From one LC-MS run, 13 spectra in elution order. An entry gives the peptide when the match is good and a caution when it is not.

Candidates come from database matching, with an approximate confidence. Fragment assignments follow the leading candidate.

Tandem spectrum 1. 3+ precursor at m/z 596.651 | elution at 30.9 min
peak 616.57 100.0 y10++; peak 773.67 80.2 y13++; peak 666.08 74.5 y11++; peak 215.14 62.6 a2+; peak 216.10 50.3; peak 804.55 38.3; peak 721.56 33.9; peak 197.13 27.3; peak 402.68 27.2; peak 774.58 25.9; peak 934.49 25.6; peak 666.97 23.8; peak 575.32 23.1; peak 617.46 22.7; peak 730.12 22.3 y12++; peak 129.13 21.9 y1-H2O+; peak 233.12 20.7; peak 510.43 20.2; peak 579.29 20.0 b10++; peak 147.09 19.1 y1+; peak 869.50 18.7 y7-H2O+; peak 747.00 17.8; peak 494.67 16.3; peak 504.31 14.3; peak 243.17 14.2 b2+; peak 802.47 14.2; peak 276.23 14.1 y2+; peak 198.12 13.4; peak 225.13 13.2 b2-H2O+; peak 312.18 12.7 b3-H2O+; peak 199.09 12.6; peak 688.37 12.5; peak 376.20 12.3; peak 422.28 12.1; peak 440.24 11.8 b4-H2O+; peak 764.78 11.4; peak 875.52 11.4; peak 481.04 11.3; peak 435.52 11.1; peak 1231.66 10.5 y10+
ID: ELSQVSQEQKELLEK, confident
PTMs: none; Formula: C76H130N20O29; Calculated mass: 1786.9313 Da; Matched intensity: 49%; Organism: Mus musculus; Observed mass: 1786.931 Da

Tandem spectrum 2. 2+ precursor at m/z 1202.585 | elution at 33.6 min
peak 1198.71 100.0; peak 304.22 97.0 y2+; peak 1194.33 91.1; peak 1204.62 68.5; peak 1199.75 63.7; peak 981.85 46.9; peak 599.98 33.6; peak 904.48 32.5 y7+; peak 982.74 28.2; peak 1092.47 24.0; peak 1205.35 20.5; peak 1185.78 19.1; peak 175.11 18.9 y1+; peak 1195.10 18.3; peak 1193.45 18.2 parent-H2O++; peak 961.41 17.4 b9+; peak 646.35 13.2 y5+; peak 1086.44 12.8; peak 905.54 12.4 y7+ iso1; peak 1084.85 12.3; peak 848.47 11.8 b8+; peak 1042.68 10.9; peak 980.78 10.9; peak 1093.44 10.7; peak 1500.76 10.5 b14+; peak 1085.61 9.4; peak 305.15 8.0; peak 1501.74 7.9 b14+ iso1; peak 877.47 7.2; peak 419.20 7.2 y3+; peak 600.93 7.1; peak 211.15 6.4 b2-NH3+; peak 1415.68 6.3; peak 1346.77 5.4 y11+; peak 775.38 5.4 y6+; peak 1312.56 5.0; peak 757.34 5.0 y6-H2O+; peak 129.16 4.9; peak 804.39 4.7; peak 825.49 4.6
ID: ARYPSGSEIPVVEDEEKVDER, probable
PTMs: none; Formula: C102H162N28O39; Calculated mass: 2403.1554 Da; Matched intensity: 30%; Observed mass: 2403.155 Da

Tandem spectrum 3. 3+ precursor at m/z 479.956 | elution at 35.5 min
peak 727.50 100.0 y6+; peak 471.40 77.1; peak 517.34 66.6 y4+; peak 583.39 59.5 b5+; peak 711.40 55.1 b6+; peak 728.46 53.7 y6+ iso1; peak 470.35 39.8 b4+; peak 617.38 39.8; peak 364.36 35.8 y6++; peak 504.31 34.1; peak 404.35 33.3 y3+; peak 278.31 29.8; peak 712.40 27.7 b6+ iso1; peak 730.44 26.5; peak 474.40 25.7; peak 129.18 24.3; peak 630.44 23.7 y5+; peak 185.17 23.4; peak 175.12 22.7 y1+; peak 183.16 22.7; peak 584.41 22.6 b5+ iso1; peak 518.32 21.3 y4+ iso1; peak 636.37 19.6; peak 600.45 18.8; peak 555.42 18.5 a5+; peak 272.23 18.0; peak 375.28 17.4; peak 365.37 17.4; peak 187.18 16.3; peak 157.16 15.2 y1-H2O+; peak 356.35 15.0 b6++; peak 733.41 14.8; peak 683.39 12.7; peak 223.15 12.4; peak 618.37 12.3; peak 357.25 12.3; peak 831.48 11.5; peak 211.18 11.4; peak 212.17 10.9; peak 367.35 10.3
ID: LREALQPLLTQR, confident
PTMs: none; Formula: C63H112N20O18; Calculated mass: 1436.8463 Da; Matched intensity: 54%; Organism: Mus musculus; Observed mass: 1436.846 Da

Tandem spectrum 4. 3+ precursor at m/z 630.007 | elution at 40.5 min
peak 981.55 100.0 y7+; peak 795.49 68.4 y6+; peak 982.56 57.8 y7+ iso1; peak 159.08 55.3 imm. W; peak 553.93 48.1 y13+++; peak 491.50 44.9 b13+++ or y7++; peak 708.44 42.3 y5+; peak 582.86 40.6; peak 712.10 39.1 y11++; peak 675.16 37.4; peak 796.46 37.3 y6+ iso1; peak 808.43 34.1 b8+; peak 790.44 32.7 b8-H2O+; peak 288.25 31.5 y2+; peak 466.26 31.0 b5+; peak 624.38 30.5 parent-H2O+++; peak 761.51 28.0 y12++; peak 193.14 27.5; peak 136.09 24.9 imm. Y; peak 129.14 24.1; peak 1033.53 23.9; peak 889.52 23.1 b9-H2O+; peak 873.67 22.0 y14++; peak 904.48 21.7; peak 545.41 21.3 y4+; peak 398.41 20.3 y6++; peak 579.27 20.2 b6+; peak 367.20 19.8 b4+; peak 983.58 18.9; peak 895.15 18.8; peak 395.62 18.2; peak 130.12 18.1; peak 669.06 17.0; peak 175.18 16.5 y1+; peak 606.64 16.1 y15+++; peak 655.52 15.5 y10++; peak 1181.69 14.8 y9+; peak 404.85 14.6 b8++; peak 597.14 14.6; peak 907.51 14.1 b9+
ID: AASHVLQTVWSYKELR, confident
PTMs: none; Formula: C86H134N24O24; Calculated mass: 1887.0003 Da; Matched intensity: 77%; Organism: Mus musculus; Observed mass: 1886.999 Da

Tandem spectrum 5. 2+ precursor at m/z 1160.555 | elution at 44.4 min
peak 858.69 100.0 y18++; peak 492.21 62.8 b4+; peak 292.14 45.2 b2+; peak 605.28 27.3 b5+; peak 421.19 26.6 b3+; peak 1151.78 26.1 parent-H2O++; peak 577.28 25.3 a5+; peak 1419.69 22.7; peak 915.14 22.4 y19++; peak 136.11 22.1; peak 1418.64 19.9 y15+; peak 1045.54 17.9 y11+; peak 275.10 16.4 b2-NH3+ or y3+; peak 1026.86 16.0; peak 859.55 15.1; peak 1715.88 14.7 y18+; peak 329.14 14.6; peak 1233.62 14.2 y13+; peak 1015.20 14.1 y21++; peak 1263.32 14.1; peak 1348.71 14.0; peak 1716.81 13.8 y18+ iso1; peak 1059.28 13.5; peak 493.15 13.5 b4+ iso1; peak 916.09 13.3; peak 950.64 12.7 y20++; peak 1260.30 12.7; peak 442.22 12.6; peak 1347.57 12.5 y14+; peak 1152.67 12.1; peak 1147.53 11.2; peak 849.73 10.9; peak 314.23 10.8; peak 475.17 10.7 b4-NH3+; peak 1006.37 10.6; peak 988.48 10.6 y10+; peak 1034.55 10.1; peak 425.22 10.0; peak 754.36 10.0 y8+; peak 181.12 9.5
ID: YQEALPTVANSTGPHAASCFGAK, confident
PTMs: none; Formula: C101H154N28O33S; Calculated mass: 2319.0954 Da; Matched intensity: 67%; Observed mass: 2319.095 Da

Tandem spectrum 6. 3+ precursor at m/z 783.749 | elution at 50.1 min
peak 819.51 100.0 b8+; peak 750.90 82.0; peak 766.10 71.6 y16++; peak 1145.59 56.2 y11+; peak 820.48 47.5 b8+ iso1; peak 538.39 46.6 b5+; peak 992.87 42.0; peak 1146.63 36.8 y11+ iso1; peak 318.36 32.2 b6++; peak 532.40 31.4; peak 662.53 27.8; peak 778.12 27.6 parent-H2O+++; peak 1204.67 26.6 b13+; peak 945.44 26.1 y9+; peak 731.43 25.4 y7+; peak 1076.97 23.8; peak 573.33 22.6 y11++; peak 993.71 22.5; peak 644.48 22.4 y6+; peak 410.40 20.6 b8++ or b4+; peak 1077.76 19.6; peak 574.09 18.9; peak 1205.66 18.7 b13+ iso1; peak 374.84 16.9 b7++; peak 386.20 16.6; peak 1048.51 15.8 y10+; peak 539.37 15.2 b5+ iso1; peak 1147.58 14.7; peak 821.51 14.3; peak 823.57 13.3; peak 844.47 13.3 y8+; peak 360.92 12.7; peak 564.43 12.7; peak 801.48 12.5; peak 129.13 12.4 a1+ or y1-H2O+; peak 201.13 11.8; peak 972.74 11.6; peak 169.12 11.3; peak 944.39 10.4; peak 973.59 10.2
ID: RVPGQPLAPGSGSPCTLSPLTGEK, confident
PTMs: none; Formula: C101H169N29O33S; Calculated mass: 2348.2158 Da; Matched intensity: 61%; Organism: Mus musculus; Observed mass: 2348.225 Da

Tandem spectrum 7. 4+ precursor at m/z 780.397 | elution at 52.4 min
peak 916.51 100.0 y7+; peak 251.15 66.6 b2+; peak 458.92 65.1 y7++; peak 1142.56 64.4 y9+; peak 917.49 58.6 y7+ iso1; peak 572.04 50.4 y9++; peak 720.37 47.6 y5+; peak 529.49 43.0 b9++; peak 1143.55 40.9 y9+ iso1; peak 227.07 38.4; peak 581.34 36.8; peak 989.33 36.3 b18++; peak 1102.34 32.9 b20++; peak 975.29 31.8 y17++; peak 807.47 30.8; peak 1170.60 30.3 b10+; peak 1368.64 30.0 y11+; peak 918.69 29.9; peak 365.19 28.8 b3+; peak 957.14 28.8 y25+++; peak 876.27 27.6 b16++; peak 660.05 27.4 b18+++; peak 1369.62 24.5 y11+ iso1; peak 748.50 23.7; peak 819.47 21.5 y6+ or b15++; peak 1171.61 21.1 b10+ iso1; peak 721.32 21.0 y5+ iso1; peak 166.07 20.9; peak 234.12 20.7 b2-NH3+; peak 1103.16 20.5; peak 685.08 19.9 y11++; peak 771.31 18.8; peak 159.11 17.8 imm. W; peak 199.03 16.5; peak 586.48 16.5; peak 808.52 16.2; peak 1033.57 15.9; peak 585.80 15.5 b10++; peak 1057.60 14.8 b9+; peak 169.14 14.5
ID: IHNPLEHSELPGKQGLPEPEPVWTEER, probable
PTMs: none; Formula: C139H212N38O44; Calculated mass: 3117.5520 Da; Matched intensity: 77%; Organism: Mus musculus; Observed mass: 3117.559 Da

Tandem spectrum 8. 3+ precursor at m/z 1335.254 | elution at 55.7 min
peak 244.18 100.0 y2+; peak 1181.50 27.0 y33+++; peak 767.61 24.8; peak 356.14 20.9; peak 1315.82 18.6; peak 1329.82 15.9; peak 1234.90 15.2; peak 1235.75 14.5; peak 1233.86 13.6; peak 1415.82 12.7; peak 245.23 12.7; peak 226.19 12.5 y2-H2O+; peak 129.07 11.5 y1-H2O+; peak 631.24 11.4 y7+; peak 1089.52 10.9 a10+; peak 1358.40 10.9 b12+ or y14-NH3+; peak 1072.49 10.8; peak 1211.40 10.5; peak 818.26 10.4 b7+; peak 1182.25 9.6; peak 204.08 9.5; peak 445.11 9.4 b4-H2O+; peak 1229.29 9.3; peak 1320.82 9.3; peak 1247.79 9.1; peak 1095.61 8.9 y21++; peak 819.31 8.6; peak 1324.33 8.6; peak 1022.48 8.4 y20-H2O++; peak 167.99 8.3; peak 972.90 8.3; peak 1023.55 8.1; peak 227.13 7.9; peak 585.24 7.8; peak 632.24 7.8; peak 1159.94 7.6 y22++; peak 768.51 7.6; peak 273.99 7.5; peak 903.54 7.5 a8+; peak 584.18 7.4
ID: [Gln->pyro-Glu]-QYTSPEEIDAQLQAEKQKANEEDEQEEGGDGASGDPK, possible
Observed mass: 4002.740 Da

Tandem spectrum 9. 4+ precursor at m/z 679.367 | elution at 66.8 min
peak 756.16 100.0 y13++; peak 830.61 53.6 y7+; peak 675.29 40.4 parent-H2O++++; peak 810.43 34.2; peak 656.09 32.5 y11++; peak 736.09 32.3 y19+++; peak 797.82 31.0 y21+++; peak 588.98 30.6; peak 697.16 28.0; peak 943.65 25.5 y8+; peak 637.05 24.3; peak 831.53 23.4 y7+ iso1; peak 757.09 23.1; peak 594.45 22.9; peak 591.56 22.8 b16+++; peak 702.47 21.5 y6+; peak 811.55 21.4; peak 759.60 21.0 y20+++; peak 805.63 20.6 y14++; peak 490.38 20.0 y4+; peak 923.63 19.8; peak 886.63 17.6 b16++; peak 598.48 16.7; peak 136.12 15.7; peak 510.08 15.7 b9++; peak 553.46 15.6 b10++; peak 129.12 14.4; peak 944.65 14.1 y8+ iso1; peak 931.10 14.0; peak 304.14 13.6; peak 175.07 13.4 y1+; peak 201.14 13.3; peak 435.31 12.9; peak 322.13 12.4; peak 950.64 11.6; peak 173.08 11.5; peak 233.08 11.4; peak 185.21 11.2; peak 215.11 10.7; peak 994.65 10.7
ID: [Gln->pyro-Glu]-QLVDAHKENSVSITEHLQVITTLR, probable
PTMs: cyclisation to pyroglutamate on the N-terminus; Formula: C118H196N34O39; Calculated mass: 2713.4399 Da; Matched intensity: 58%; Organism: Mus musculus; Observed mass: 2713.439 Da

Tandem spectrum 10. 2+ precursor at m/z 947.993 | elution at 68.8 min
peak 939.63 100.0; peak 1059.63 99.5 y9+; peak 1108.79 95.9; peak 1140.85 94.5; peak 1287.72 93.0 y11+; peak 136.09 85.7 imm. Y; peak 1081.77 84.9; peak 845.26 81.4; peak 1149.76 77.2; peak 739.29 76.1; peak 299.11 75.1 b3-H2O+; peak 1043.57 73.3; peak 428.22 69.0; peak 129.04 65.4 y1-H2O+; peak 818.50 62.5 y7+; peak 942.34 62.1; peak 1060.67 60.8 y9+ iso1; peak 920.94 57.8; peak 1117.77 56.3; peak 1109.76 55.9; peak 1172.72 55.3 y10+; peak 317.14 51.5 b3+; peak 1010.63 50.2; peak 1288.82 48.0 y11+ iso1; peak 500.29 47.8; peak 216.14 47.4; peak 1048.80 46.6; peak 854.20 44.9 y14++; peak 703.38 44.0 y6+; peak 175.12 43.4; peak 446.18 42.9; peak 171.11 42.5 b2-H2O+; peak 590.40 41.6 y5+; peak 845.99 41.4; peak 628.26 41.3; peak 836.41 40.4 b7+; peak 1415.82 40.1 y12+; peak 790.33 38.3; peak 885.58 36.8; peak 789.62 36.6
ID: STQYQDLLQDLSEKVK, confident
PTMs: none; Formula: C82H135N21O30; Calculated mass: 1893.9684 Da; Matched intensity: 39%; Organism: Mus musculus; Observed mass: 1893.971 Da

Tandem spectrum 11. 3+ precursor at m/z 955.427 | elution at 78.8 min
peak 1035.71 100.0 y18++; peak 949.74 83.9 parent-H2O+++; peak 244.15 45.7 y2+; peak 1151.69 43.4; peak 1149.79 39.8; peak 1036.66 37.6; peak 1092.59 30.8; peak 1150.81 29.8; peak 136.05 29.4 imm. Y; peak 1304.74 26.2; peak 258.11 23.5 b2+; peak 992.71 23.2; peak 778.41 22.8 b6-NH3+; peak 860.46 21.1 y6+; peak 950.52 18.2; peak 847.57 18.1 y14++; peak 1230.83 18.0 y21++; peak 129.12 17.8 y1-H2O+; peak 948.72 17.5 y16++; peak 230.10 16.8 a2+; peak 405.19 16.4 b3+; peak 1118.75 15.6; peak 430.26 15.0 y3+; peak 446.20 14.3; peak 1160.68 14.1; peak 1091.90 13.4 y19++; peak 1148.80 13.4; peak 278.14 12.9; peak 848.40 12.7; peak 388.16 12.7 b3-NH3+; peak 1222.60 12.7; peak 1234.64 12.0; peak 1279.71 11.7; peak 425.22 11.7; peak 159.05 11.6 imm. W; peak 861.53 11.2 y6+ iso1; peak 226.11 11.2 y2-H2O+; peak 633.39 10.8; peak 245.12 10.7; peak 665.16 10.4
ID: QEFYNISSSDSEDESGKTPWFWPK, probable
PTMs: none; Formula: C130H178N30O44; Calculated mass: 2863.2613 Da; Matched intensity: 55%; Organism: Mus musculus; Observed mass: 2863.259 Da

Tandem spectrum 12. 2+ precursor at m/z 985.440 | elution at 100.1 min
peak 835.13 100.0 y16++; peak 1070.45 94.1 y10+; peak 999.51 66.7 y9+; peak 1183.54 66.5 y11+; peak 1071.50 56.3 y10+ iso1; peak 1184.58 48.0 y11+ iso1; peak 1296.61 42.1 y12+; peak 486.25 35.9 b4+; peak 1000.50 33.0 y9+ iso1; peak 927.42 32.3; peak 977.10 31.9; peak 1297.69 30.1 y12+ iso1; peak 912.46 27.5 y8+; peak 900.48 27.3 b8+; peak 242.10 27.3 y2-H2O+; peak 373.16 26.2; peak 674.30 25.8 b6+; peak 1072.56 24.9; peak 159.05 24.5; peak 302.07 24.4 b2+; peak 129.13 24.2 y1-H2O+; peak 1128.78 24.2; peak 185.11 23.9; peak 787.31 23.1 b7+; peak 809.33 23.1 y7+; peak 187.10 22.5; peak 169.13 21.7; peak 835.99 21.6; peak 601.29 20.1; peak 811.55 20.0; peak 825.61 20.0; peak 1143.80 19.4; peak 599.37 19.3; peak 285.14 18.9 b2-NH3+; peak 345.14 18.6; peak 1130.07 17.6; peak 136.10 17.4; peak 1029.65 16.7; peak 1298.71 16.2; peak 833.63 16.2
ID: WDPSGMLLASCSDDMTLK, probable
PTMs: none; Formula: C83H132N20O29S3; Calculated mass: 1968.8631 Da; Matched intensity: 64%; Organism: Mus musculus; Observed mass: 1968.865 Da

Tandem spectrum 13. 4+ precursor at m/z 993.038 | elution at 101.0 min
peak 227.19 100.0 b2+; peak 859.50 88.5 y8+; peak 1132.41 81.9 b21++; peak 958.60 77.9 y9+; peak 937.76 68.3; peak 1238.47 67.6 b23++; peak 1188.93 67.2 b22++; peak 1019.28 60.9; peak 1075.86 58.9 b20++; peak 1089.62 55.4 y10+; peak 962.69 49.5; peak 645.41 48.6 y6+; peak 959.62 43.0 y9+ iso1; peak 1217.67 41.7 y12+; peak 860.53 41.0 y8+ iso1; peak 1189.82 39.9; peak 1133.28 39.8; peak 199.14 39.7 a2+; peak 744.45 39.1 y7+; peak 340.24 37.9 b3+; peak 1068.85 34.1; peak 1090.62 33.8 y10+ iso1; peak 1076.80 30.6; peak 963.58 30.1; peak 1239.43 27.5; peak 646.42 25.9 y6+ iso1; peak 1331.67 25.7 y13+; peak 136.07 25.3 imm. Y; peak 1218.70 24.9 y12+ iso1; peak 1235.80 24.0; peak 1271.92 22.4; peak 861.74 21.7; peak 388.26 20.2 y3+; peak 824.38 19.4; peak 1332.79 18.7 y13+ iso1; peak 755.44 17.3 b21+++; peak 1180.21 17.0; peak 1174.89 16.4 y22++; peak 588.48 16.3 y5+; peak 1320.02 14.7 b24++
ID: LLLPTPTIKQESKDGEENVGLIVYNGAMVDVGSLLQK, probable
PTMs: none; Formula: C176H294N44O57S; Calculated mass: 3968.1180 Da; Matched intensity: 70%; Organism: Mus musculus; Observed mass: 3968.123 Da

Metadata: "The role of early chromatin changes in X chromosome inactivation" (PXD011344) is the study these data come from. In terms of species, the sample is from Mus musculus. Experimental condition: strain: TX1072 female embryonic stem cell line or derived clone; material: embryonic stem cell nuclear extract; extract: anti-FLAG immunoprecipitation, on-bead digest. Protein digestion was performed with trypsin. The peptide ions were fragmented by HCD; the mass spectrometer was Orbitrap Fusion. Fragments were measured at unit resolution, so match them within 0.5 m/z.